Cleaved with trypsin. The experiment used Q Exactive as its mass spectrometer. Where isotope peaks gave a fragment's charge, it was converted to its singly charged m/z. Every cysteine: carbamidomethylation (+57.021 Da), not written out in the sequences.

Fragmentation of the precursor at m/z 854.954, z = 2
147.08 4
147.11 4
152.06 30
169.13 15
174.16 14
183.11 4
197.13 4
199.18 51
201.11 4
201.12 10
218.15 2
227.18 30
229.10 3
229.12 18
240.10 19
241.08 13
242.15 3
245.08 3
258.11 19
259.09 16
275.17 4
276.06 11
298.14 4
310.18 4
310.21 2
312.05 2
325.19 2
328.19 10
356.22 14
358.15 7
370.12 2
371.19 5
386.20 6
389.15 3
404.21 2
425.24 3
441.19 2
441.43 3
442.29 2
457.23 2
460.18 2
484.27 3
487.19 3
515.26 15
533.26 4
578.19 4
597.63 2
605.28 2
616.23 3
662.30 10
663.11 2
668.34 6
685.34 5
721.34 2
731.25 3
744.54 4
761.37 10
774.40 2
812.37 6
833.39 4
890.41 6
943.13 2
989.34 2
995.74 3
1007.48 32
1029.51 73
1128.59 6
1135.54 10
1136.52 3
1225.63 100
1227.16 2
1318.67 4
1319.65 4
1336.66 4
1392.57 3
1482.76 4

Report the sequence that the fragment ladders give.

A precursor at m/z 854.954 with charge 2+ means a neutral mass of 1707.893 Da.

y series read C-terminus first; origin at water plus a proton (19.018):
y1 147.11: +128.09 = K
y2 218.15: +71.04 = A
y ion 605.28: +387.13 = residues not identified by this step
y ion 833.39: +228.11 = a gap that could be D + L/I, or E + V, or M + P
y ion 1029.51: +196.12 = a gap that could be P + V
y ion 1128.59: +99.08 = V
y ion 1225.63: +97.04 = P
Remaining mass between the last y ion and MH+: 483.27 = residues not identified by this step

b fragments, read from the N-terminus, starting with one proton (1.007):
b2 227.18: +226.17 = perhaps L/I + L/I
b3 356.22: +129.04 = E
b4 484.27: +128.05 = Q

Putting the steps together: [226.17]EQPV[196.12][228.11][387.13]AK. This is not a full sequence.

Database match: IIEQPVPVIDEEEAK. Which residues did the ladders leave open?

226.17 = II (calculated 226.168)
196.12 = PV (calculated 196.121)
228.11 = ID (calculated 228.111)
387.13 = EEE (calculated 387.128)
Calculated mass 1707.893 Da; observed 1707.893 Da.

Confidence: very high
What each peak is: 147.11: y1; 218.15: y2; 605.28: y5; 833.39: y7; 1029.51: y9; 515.26: y9++; 1128.59: y10; 1225.63: y11; 227.18: b2; 356.22: b3; 484.27: b4; 201.12: y2-NH3; 1336.66: y12-NH3; 668.34: y12-H2O++; 199.18: a2; 169.13: internal-PV-CO; 197.13: internal-PV; 229.12: internal-ID; 240.10: internal-EQ-H2O; 241.08: internal-EE-H2O; 245.08: internal-DE; 258.11: internal-EQ; 259.09: internal-EE; 310.21: internal-PVI; 325.19: internal-QPV; 328.19: internal-VID; 371.19: internal-IEQ; 425.24: internal-PVID; 457.23: internal-VIDE